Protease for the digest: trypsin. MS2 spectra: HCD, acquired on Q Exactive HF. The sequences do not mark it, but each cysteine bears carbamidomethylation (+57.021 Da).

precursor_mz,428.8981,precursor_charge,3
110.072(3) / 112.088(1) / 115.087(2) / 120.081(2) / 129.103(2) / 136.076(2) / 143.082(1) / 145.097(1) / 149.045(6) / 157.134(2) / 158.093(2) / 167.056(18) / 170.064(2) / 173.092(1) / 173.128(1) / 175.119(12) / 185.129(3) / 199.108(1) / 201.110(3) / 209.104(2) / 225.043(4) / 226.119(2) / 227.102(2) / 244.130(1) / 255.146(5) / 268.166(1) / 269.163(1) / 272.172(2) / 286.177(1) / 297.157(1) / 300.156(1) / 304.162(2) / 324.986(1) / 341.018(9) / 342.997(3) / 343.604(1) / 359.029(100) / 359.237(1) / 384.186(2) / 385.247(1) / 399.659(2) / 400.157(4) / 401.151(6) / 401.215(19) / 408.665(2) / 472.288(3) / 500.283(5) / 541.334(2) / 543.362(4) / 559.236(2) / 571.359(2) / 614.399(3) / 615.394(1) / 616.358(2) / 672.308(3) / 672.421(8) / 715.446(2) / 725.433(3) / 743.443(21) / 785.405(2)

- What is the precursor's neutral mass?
  M = (m/z − 1.00728) × 3 = 1283.672 Da.

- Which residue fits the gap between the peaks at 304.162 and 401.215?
  The gap comes to 97.053. The residue that fits is proline (P), residue mass 97.053.

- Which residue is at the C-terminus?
  Arginine [R].

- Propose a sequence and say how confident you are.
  {"DEKGELLVPER": "95%"}

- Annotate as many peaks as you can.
  112.088: imm R-NH3
158.093: y1-NH3
175.119: y1
201.110: y3++
304.162: y2
384.186: y3-NH3
401.215: y3
500.283: y4
559.236: b5
785.405: b7